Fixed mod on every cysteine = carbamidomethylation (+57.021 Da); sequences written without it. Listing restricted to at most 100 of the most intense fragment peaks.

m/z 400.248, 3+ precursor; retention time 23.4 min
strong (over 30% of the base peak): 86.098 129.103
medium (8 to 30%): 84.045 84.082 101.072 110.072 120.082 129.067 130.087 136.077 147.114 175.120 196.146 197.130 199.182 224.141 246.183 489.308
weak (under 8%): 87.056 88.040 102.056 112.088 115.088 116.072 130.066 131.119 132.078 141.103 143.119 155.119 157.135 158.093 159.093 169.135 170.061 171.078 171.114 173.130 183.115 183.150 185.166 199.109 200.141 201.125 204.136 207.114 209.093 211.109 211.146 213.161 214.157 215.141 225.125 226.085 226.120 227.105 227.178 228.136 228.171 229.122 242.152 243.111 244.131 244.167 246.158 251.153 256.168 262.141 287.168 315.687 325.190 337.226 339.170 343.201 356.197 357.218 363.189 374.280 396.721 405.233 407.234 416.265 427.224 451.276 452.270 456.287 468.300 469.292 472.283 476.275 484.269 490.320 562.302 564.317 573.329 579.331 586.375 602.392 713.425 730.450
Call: QILNQIDKVK [very strong, 99%]
Molecular formula: C53H95N15O16
Monoisotopic mass: 1197.7081 Da
Share of listed intensity explained: 51%
Cleavages seen: 7 of 9
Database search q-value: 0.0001
Residues whose order the peaks leave open: Q1-I2, L3-N4
Ions assigned: 84.05 (Imm-Q-NH3) | 84.08 (Imm-K-NH3) | 86.10 (Imm-L/I) | 87.06 (Imm-N) | 88.04 (Imm-D) | 101.07 (a1) | 129.10 (y1-H2O) | 130.09 (y1-NH3) | 147.11 (y1) | 214.16 (a2) | 224.14 (b2-H2O) | 225.13 (b2-NH3) | 228.17 (y2-H2O) | 242.15 (b2) | 246.18 (y2) | 337.23 (b3-H2O) | 343.20 (internal-DKV) | 356.20 (internal-LNQ) | 357.22 (y6-NH3²⁺) | 374.28 (y3) | 456.29 (internal-IDKV) | 472.28 (y4-NH3) | 489.31 (y4) | 579.33 (b5-H2O) | 602.39 (y5) | 713.43 (y6-NH3) | 730.45 (y6)

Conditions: The study covers Rattus norvegicus and Cavia porcellus. Experimental condition: run type: fraction series; material: cochlea (whole tissue); health: healthy; extract: SDS-PAGE in-gel trypsin digest; fraction: gel slice 4. Peptides were produced with trypsin as the protease. The instrument in this experiment was Q Exactive; ions were fragmented by HCD.